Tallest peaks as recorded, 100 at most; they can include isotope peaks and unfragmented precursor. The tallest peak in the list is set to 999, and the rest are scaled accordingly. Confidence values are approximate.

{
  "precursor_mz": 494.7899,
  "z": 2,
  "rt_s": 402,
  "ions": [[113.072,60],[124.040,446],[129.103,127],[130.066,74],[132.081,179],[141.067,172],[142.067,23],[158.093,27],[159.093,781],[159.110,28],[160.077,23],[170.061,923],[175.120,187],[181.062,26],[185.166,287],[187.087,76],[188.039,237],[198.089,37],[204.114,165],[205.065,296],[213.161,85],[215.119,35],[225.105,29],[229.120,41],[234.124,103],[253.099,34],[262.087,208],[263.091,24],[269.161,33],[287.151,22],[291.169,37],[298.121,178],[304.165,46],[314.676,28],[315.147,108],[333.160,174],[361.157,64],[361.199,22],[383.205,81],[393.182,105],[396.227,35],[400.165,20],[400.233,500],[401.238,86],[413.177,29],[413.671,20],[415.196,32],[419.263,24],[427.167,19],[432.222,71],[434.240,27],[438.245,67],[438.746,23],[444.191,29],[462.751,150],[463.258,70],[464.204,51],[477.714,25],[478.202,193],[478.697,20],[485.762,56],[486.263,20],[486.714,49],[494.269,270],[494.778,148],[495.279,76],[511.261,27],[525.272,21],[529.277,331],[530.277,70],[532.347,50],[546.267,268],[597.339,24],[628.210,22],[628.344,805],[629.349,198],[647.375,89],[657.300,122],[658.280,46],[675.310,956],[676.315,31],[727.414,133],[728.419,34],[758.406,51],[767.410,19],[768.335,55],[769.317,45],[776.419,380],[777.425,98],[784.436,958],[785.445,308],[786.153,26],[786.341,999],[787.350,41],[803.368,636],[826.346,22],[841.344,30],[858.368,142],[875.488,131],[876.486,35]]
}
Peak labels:
y3 +SGK	291.17
y4 +K	419.26
y5 +L	532.35
y6 +D	647.38
y7 +E	776.42
y8 +V	875.49
y8 2+	438.25
b2 +IV	213.16
y1-H2O	129.10
y7-H2O	758.41
a2	185.17
y8 2+ iso1	438.75
y7 iso1	777.43
y8 iso1	876.49
Match: IVEDLKSGK (90%)
Elemental formula: C43H77N11O15
Theoretical neutral mass: 987.5601 Da
Mass error: +5.2 ppm
Share of listed intensity explained: 10%
Bond coverage: 6 of 8
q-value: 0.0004
Protein: Hemerythrin HHE cation binding domain protein (DEACI_0744, A0A8S0WLN5)
Residues: 347-355
Organism: Acididesulfobacillus acetoxydans
Measured neutral mass: 987.565 Da
Stretches of unproven order: S7-K9
Another precursor seems to contribute: GM[Oxidation]GVVEPQR, 2+, precursor 494.75. Ions: y1 175.12, b2 205.07, b3 262.09, b4 361.16, y3 400.23, y4 529.28, y5 628.34, y6 727.41, y7 784.44

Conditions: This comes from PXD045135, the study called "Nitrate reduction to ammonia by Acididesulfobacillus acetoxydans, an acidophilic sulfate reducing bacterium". This sample is of Acididesulfobacillus acetoxydans origin. Conditions of this sample: strain: DSM 29876; material: cells; medium: anoxic basal medium with glycerol and yeast extract; time: mid-exponential phase; treatment: nitrate as electron acceptor (20 mM nitrate). Protein cleavage by trypsin. For these measurements the instrument was Orbitrap Exploris 480 and fragmentation was done by HCD.